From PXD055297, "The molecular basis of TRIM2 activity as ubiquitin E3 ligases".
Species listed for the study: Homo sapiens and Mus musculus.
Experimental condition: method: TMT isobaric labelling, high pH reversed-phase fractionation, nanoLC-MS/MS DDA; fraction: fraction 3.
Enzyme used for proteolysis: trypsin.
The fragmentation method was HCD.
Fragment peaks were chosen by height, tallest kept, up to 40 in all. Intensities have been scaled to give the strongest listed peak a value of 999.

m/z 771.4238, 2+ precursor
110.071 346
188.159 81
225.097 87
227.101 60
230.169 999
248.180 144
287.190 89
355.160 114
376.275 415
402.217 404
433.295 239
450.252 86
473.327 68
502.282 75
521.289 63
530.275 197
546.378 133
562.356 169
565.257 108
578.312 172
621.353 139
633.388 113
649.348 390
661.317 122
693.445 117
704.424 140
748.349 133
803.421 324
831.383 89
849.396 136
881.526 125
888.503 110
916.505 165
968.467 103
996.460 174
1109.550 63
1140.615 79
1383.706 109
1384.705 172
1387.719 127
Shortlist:
- (tmt)-GDQMSTFLGK(tmt) | 99%
Elemental formula: C62[13C]8H114N14[15N]2O20S; Calculated mass: 1540.8325 Da; Precursor mass error: +0.3 ppm; Matched intensity: 53%; Backbone bonds with an ion: 9 of 9; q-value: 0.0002; Source protein: Isoform 4 of Mitochondrial adenyl nucleotide antiporter SLC25A25 (Slc25a25, A2ASZ8-4); Residues: 38-47; Taxon: Mus musculus
Assignments:
230.169  whole tag
287.190  b(1)
376.275  y(1)
402.217  b(2)
433.295  y(2)
502.282  a(3)
530.275  b(3)
546.378  y(3)
661.317  b(4)
693.445  y(4)
748.349  b(5)
831.383  b(6)-H2O
849.396  b(6)
881.526  y(6)
968.467  a(7)
996.460  b(7)
1109.550  b(8)
1140.615  y(8)